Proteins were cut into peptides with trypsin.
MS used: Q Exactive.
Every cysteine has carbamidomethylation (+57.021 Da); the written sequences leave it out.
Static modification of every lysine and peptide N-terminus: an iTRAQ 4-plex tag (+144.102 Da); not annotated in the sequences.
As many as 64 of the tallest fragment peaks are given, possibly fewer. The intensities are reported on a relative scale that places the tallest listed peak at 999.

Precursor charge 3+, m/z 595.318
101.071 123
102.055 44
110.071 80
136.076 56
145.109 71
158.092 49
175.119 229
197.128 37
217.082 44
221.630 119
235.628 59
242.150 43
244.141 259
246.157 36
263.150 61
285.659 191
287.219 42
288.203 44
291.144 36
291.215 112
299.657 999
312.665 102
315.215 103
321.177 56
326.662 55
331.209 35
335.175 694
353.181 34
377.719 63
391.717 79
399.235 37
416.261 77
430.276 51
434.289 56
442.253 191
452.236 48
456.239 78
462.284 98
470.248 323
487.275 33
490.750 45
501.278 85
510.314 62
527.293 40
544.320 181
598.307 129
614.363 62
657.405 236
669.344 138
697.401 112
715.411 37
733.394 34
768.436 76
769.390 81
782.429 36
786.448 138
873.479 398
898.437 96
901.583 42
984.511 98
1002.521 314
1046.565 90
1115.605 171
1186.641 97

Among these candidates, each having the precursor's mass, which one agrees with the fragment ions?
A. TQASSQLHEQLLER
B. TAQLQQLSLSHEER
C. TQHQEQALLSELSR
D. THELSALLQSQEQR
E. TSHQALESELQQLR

Answer: E
The number of matched b and y ions is 2 for A, 2 for B, 2 for C, 3 for D and 20 for E.

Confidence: 99%
Explained peaks:
mz,ion
101.071,Q immonium
102.055,E immonium
110.071,H immonium
145.109,whole tag
158.092,y(1)-NH3
175.119,y(1)
217.082,internal ES
235.628,b(3)^2
242.150,internal LQ
246.157,b(1)
288.203,y(2)
291.144,b(4)-NH3^2
299.657,b(4)^2
326.662,b(5)-NH3^2
335.175,b(5)^2
391.717,b(6)^2
399.235,y(3)-NH3
416.261,y(3)
442.253,a(3)
452.236,b(3)-H2O
456.239,b(7)^2
470.248,b(3)
490.750,b(8)-H2O^2
527.293,y(4)-NH3
544.320,y(4)
598.307,b(4)
657.405,y(5)
669.344,b(5)
768.436,y(6)-H2O
782.429,b(6)
786.448,y(6)
873.479,y(7)
984.511,y(8)-H2O
1002.521,y(8)
1115.605,y(9)
1186.641,y(10)